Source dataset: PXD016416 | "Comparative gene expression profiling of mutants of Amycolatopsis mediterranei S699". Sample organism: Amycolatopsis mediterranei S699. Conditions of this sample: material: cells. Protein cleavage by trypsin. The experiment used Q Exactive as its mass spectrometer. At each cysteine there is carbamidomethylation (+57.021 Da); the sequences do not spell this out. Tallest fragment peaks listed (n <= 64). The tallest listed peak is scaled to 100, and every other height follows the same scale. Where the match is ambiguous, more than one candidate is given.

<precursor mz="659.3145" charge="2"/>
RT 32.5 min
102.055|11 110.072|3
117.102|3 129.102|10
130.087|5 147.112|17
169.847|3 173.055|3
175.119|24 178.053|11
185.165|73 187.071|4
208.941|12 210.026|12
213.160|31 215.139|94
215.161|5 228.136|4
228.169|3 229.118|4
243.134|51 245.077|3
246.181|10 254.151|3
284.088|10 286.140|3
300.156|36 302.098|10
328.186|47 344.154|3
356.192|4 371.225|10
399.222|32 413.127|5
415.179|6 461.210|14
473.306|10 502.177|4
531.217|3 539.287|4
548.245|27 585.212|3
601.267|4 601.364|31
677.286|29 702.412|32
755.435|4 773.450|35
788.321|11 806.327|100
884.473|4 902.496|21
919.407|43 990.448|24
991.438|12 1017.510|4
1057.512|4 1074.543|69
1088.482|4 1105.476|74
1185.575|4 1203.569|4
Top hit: VLDAIEESGNDR, probability 90%
Elemental formula: C53H88N16O23; Mass error: -4.8 ppm; Source protein: Oxidoreductase (RAM_02830, A0A9R0U600); Protein's organism: Amycolatopsis mediterranei; Residues whose order the peaks leave open: V1-L2, G9-D11
Peaks accounted for:
  175.12 y(1)
  461.21 y(4)
  548.25 y(5)
  677.29 y(6)
  806.33 y(7)
  919.41 y(8)
  990.45 y(9)
  1105.48 y(10)
  213.16 b(2)
  328.19 b(3)
  399.22 b(4)
  531.22 y(5)-NH3
  788.32 y(7)-H2O
  601.27 y(11)-NH3²⁺
  185.17 a(2)
  187.07 int DA
  229.12 int LD
  102.06 imm E
Probable co-eluting peptide: LEGDEATGANIVK (2+, m/z 658.84): y(1) 147.11, b(2) 243.13, y(2) 246.18, b(3) 300.16, y(4) 473.31, y(6) 601.36, y(7) 702.41, y(8) 773.45, y(9) 902.50, y(11) 1074.54